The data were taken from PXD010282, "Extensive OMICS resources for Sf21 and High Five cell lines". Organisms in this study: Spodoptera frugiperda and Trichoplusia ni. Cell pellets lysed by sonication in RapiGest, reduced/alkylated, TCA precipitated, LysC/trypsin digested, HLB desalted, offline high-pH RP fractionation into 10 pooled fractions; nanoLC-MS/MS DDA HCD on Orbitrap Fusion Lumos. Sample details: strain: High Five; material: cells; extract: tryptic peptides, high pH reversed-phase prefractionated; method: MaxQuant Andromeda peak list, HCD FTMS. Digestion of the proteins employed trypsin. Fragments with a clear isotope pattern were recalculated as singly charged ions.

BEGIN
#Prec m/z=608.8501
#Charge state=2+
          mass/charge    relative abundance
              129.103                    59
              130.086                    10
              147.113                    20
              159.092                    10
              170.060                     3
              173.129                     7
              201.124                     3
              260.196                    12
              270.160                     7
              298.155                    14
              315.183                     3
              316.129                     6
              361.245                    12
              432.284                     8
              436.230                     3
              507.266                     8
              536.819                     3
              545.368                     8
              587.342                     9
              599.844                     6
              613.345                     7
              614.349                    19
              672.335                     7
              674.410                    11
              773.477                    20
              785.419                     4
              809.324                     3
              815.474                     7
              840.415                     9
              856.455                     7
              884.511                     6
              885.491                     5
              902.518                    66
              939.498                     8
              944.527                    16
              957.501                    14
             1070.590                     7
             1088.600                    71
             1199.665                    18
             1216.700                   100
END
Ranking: {"KWEVELATLK": "secure"}
Modifications: none | Mass error: -0.6 ppm | Intensity explained: 80% | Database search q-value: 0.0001 | Measured neutral mass: 1215.686 Da | Order taken from the database: none
Peaks accounted for: 129.103 y(1)-H2O | 130.086 y(1)-NH3 | 147.113 y(1) | 159.092 imm. W | 260.196 y(2) | 298.155 b(2)-NH3 | 315.183 b(2) | 316.129 int. WE | 361.245 y(3) | 432.284 y(4) | 545.368 y(5) | 599.844 prec-H2O++ | 672.335 b(5) | 674.410 y(6) | 773.477 y(7) | 785.419 b(6) | 856.455 b(7) | 884.511 y(8)-H2O | 885.491 y(8)-NH3 | 902.518 y(8) | 939.498 b(8)-H2O | 957.501 b(8) | 1070.590 b(9) | 1088.600 y(9) | 1216.700 prec